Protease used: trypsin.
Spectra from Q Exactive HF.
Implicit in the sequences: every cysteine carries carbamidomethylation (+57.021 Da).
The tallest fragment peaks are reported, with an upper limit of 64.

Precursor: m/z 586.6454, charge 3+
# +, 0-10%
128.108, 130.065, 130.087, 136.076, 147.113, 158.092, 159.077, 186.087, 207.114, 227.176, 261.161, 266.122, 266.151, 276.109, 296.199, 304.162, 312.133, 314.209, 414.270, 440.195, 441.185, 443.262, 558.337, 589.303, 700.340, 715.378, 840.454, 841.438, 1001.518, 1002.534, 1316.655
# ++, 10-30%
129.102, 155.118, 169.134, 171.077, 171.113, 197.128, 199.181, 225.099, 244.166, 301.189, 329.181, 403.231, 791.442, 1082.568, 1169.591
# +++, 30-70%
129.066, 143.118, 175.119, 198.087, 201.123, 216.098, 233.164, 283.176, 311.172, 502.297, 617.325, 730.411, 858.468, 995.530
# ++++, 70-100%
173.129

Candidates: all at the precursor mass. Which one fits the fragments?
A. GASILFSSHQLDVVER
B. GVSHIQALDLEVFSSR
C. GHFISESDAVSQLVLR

Answer: A

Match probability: 0.99
Explained peaks: b2 (129.066), y1-NH3 (158.092), internal AS (159.077), internal SI-CO (173.129), y1 (175.119), b3-H2O (198.087), internal IL-CO (199.181), internal SI (201.123), b3 (216.098), internal SH (225.099), internal IL (227.176), internal LF-CO (233.164), internal LF (261.161), internal HQ (266.122), internal SIL-H2O (296.199), a4 (301.189), y2 (304.162), b4-H2O (311.172), internal SSH (312.133), internal SIL (314.209), b4 (329.181), y3 (403.231), y4 (502.297), y5 (617.325), y12^2+ (715.378), y6 (730.411), y7-H2O (840.454), y7-NH3 (841.438), y7 (858.468), y8 (995.530), y9 (1082.568), y10 (1169.591), y11 (1316.655)